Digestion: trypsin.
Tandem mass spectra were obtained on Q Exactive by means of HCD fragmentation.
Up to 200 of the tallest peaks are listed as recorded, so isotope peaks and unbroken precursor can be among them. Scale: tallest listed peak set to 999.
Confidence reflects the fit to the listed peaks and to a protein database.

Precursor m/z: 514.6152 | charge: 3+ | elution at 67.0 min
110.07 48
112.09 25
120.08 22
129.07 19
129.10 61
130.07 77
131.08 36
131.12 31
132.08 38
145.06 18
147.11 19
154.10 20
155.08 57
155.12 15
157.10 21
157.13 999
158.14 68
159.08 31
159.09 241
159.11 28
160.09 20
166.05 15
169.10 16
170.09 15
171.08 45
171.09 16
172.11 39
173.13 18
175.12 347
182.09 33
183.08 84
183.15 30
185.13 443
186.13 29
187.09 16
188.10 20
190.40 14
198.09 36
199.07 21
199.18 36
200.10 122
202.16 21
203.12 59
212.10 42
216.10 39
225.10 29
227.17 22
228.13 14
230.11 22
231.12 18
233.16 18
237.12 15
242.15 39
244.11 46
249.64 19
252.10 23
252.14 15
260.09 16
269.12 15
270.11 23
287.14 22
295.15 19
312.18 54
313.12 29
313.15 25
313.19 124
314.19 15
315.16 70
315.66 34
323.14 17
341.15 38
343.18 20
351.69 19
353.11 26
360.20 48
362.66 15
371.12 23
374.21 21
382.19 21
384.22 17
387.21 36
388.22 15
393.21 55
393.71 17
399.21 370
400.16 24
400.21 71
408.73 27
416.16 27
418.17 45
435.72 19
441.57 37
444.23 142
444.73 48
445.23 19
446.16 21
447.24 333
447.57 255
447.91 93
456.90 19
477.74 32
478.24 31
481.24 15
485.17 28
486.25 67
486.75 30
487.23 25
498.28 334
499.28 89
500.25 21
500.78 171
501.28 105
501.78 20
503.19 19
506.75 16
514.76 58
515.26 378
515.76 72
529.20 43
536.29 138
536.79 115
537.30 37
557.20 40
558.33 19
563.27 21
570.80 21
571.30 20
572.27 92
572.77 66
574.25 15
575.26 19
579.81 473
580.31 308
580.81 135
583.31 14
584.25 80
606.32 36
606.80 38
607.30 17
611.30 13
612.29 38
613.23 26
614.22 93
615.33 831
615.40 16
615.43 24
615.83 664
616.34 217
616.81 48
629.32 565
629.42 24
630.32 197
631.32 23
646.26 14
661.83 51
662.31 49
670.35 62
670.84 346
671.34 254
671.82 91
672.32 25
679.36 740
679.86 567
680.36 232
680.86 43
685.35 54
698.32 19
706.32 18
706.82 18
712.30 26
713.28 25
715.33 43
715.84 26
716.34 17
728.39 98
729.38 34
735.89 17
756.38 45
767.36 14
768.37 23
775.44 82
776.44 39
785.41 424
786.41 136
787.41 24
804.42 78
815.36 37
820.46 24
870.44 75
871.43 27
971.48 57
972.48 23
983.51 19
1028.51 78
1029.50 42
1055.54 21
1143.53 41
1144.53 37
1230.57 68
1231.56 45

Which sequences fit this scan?
1. ALQASALNAWRGQR (confidence 99%)

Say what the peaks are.
112.09 is Imm-R-17, 131.08 is internal AS-28, 157.13 is a2, 158.14 is a2+i, 159.08 is internal AS, 159.09 is Imm-W, 160.09 is Imm-W+i, 172.11 is internal QA-28, 175.12 is y1, 185.13 is b2, 186.13 is b2+i, 200.10 is internal QA, 212.10 is internal ASA-18, 228.13 is internal LN, 230.11 is internal ASA, 242.15 is internal LQ, 269.12 is internal QAS-18, 287.14 is internal QAS, 313.19 is b3, 314.19 is b3+i, 343.18 is y3-17, 351.69 is y5^2, 360.20 is y3, 384.22 is b4, 387.21 is y6^2, 400.21 is internal WRG, 435.72 is y7-17^2, 444.23 is y7^2, 444.73 is y7^2+i, 445.23 is y7^2+2i, 500.78 is y8^2, 501.28 is y8^2+i, 501.78 is y8^2+2i, 536.29 is y9^2, 536.79 is y9^2+i, 537.30 is y9^2+2i, 570.80 is y10-18^2, 571.30 is y10-18^2+i, 579.81 is y10^2, 580.31 is y10^2+i, 580.81 is y10^2+2i, 583.31 is b11-17^2, 606.32 is y11-18^2, 615.33 is y11^2, 615.83 is y11^2+i, 616.34 is y11^2+2i, 670.35 is y12-18^2, 670.84 is y12-17^2, 671.34 is y12-17^2+i, 679.36 is y12^2, 679.86 is y12^2+i, 680.36 is y12^2+2i, 680.86 is y12^2+3i, 685.35 is y5-17, 735.89 is y13^2, 756.38 is y6-17, 870.44 is y7-17, 871.43 is y7-17+i, 983.51 is y8-17

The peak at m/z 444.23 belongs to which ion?
m/z 444.23 is labelled y7^2, which refers to the last 7 residues (NAWRGQR), charge 2+.

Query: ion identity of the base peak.
Ion a2 is the peak at m/z 157.13: the first 2 residues (AL), charge 1+, minus CO.